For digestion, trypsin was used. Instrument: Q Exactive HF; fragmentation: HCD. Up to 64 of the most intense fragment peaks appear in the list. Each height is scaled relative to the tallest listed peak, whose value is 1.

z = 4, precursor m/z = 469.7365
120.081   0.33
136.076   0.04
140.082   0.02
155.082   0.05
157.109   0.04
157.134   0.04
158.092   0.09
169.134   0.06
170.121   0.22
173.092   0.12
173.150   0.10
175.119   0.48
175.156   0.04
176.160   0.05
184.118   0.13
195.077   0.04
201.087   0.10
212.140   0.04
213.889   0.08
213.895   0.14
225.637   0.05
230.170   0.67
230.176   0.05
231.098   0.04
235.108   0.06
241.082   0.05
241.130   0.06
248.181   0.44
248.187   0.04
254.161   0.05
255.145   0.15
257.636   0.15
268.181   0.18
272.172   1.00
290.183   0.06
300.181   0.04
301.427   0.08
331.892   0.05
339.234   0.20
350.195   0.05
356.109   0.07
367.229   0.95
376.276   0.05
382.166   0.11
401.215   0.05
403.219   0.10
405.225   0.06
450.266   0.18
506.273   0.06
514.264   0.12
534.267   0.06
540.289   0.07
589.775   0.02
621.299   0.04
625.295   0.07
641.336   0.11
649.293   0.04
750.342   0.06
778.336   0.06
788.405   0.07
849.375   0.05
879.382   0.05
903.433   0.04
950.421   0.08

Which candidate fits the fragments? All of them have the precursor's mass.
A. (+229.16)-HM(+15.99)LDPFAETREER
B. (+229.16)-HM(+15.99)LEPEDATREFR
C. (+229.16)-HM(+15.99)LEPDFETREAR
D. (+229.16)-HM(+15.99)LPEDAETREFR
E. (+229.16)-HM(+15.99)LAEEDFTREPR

Answer E: (+229.16)-HM(+15.99)LAEEDFTREPR.

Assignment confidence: confident
Assignments: 120.081 -> F immonium, 157.109 -> y1-H2O, 158.092 -> y1-NH3, 173.092 -> internal-AE-CO, 175.119 -> y1, 184.118 -> b1(2+), 201.087 -> internal-AE, 230.170 -> tag ion, 254.161 -> y2-H2O, 255.145 -> y2-NH3, 257.636 -> b2(2+), 272.172 -> y2, 339.234 -> a1, 367.229 -> b1, 401.215 -> y3, 403.219 -> y6(2+), 405.225 -> internal-FTR, 450.266 -> b2-CH4SO, 514.264 -> b2, 534.267 -> internal-FTRE, 540.289 -> y4-NH3, 589.775 -> y9(2+), 625.295 -> y10(2+), 641.336 -> y5-NH3, 788.405 -> y6-NH3, 903.433 -> y7-NH3